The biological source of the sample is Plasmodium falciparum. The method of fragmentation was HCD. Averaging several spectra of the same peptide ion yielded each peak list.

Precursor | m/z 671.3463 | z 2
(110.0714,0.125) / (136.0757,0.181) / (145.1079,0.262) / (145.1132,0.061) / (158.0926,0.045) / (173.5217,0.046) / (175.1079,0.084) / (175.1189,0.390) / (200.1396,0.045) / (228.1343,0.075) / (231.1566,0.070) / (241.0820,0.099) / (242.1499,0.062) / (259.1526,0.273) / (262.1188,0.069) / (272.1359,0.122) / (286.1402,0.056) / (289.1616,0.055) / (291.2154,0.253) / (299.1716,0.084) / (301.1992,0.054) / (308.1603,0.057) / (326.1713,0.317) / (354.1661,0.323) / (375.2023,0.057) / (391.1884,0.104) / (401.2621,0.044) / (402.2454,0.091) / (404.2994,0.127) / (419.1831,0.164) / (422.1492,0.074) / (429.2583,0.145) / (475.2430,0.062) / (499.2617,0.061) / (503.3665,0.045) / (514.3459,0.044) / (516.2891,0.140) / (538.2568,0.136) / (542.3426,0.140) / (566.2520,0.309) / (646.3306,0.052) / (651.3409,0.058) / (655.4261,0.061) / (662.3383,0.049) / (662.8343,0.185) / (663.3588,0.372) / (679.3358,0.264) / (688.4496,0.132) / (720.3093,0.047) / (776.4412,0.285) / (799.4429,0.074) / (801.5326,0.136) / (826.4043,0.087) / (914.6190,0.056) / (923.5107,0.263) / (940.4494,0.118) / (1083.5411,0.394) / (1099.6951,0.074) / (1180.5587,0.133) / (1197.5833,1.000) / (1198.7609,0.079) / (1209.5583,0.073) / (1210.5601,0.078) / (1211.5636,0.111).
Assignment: [iTRAQ4plex]-NC[Carbamidomethyl]FIFNLNR (99%)
Molecular formula: C57[13C]3H92N17[15N]O15S
Calculated monoisotopic mass: 1340.6781 Da
Matched intensity: 50%
Order not shown by the fragments: none
Assignments:
145.1079	cleaved tag
158.0926	y1-NH3+
175.1189	y1+
200.1396	NL-CO internal
228.1343	NL internal
231.1566	a1+
259.1526	b1+
262.1188	FN internal
272.1359	y2-NH3+
289.1616	y2+
375.2023	IFN internal
391.1884	a2+
402.2454	y3+
419.1831	b2+
499.2617	y4-NH3+
516.2891	y4+
538.2568	a3+
566.2520	b3+
646.3306	y5-NH3+
651.3409	a4+
662.3383	parent-H2O++
662.8343	parent-NH3++
663.3588	y5+
679.3358	b4+
776.4412	y6+
826.4043	b5+
923.5107	y7+
940.4494	b6+
1083.5411	y8+